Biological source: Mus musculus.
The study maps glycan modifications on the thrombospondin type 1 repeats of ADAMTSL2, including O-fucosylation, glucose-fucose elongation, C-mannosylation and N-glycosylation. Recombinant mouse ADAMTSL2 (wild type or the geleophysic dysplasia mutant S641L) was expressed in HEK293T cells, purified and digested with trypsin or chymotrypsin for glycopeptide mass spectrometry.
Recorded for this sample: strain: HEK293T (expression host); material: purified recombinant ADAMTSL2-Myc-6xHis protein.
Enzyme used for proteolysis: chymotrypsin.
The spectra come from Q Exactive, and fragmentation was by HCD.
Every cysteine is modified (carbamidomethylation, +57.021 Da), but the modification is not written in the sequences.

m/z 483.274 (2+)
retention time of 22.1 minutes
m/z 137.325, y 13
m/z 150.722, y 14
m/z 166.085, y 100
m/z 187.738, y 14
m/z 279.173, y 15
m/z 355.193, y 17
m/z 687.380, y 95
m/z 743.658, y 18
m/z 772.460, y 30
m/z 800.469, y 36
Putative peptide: REKSSVLF, about even, 60%; or something unlisted, about even, 40%
Observed mass: 964.533 Da
Peak assignments: y1 = 166.085, y2 = 279.173, b6 = 687.380, b7 = 800.469